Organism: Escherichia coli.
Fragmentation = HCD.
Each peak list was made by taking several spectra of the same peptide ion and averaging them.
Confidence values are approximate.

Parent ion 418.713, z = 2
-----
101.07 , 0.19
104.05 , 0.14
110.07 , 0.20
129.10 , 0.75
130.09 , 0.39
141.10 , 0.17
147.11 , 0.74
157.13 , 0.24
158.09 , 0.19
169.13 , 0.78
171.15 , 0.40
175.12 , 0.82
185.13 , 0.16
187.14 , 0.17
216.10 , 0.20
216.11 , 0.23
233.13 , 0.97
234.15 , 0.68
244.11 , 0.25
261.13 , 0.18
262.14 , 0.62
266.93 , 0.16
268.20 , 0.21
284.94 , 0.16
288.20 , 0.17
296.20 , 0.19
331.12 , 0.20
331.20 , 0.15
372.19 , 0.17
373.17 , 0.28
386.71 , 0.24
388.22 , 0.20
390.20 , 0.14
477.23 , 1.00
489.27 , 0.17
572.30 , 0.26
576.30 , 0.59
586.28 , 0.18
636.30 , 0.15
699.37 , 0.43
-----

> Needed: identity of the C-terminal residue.
K, that is, lysine.

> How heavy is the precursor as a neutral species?
835.411 Da; that is (m/z − 1.00728) times 2.

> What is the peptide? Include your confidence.
M(+15.99)LVSQDK
Assignment confidence: 0.99

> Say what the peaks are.
101.07 immonium Q, 104.05 immonium M, 129.10 y1-H2O, 130.09 y1-NH3, 147.11 y1, 233.13 a2, 261.13 b2, 262.14 y2, 296.20 b3-CH4SO, 331.12 internal SQD, 372.19 y3-H2O, 373.17 y3-NH3, 386.71 precursor-CH4SO²⁺, 390.20 y3, 477.23 y4, 576.30 y5

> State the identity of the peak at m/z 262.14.
The ion observed at m/z 262.14 is y2. It represents the last 2 residues (DK), charge 1+.

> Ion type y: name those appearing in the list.
y1, y2, y3, y4 and y5.

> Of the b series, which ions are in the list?
b2.

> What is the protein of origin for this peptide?
L-serine dehydratase 2 (sdaB, P30744), residues 246 to 252.